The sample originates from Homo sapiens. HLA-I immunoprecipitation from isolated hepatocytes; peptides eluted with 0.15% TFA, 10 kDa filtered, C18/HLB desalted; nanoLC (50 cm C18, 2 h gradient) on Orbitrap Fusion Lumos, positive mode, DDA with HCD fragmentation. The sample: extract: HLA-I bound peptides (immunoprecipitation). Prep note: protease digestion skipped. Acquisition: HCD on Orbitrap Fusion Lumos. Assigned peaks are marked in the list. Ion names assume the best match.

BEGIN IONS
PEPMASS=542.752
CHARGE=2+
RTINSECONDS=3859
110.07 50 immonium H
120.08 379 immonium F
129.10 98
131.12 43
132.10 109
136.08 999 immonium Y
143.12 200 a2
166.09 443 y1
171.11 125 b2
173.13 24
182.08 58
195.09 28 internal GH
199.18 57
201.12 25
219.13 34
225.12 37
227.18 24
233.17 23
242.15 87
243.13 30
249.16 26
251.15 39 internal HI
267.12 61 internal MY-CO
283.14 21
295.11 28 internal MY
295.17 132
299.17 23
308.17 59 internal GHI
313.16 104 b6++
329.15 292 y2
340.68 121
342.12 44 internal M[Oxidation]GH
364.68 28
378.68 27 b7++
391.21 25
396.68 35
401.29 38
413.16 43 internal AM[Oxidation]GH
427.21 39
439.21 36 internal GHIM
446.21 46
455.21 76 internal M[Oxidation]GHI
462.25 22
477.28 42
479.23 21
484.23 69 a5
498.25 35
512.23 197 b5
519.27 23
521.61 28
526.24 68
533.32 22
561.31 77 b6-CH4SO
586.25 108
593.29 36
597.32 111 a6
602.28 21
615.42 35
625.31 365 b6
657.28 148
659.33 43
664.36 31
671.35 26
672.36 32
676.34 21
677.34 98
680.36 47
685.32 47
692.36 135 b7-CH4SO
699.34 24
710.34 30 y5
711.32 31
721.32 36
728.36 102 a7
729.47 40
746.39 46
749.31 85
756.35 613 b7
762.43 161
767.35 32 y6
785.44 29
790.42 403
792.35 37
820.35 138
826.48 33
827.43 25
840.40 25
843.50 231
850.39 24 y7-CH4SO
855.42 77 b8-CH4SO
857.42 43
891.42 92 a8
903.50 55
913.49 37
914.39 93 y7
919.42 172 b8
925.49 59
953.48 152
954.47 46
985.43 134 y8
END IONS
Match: VAM[Oxidation]GHIMYF
Est. probability: 0.99
PTMs: oxidation on M3
Formula: C50H73N11O12S2
Monoisotopic mass: 1083.4882 Da
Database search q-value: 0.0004
Taxon: Homo sapiens
Precursor neutral mass: 1083.489 Da
Stretches of unproven order: none